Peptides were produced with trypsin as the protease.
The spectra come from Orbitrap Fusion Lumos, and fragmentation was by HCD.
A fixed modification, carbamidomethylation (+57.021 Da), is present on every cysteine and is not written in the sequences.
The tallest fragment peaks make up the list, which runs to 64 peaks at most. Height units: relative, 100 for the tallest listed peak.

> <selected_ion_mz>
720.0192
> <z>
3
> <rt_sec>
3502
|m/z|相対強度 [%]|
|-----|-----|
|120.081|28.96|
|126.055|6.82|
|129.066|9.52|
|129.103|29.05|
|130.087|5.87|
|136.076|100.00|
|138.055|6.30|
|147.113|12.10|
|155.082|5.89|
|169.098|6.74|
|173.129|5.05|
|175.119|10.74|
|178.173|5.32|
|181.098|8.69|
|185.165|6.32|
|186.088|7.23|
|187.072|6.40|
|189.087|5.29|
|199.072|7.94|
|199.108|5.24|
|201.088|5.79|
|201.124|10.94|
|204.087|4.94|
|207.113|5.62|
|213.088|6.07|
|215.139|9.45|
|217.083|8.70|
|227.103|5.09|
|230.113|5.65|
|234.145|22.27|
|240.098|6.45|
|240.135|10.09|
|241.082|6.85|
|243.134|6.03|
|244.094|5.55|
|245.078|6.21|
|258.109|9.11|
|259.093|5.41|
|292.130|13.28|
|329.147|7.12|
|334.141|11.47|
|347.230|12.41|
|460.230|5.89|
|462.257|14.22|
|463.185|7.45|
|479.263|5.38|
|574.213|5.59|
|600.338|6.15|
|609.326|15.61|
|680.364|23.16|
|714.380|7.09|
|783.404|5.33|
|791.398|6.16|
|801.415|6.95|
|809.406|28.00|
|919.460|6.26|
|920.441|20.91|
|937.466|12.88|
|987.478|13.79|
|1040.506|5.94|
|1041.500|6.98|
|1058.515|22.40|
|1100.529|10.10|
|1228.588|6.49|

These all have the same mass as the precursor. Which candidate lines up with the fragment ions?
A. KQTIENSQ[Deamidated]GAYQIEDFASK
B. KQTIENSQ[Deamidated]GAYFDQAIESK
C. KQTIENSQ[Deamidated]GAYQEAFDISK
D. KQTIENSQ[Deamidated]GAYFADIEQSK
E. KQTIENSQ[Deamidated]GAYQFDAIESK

C (KQTIENSQ[Deamidated]GAYQEAFDISK). b and y ions with a match: 11 for A, 10 for B, 15 for C, 10 for D and 11 for E.

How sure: 0.99
Peaks accounted for:
120.081 b2-H2O²⁺
129.066 int GA
129.103 y1-H2O
130.087 y1-NH3
136.076 Imm-Y
147.113 y1
173.129 int IS-CO
187.072 int Q[Deamidated]G
189.087 int SQ[Deamidated]-CO
199.072 int SQ[Deamidated]-H2O
201.088 int EA
201.124 int IS
215.139 int TI
217.083 int SQ[Deamidated]
230.113 int QT
234.145 y2
240.098 int QE-H2O
240.135 b2-NH3
243.134 int IE
244.094 int EN
258.109 int QE
292.130 int YQ
329.147 int QEA
334.141 int AFD
347.230 y3
460.230 y8-H2O²⁺
462.257 y4
463.185 int EAFD
600.338 b5
609.326 y5
680.364 y6
714.380 b6
783.404 b7-H2O
791.398 y7-H2O
801.415 b7
809.406 y7
919.460 y8-H2O
920.441 y8-NH3
937.466 y8
987.478 b9
1040.506 b10-H2O
1058.515 b10
1100.529 y9
1228.588 y11